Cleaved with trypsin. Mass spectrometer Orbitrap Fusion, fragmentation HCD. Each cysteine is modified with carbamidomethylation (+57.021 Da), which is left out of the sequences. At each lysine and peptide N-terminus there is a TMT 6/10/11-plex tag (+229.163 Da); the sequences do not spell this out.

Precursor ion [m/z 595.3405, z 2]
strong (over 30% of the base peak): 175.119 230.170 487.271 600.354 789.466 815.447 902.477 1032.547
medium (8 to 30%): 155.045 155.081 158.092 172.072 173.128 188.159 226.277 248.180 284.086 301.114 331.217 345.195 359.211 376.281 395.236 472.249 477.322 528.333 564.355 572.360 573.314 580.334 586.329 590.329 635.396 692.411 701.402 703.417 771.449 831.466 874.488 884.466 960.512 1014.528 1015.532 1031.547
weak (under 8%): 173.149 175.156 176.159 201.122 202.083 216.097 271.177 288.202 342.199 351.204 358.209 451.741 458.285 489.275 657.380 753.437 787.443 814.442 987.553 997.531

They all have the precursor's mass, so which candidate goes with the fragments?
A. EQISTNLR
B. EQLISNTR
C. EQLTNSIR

EQLTNSIR, choice C.

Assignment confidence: confident
Assignments: 175.119 y(1), 230.170 tag ion, 487.271 b(2), 600.354 b(3), 815.447 b(5), 902.477 b(6), 359.211 b(1), 701.402 b(4), 831.466 y(7), 158.092 y(1)-NH3, 331.217 a(1), 884.466 b(6)-H2O, 586.329 prec-H2O^2, 874.488 a(6), 173.128 internal SI-CO, 590.329 y(5), 572.360 a(3), 472.249 y(4)-NH3, 288.202 y(2), 814.442 y(7)-NH3, 201.122 internal SI, 489.275 y(4), 358.209 y(3)-NH3, 216.097 internal TN, 271.177 y(2)-NH3, 202.083 internal NS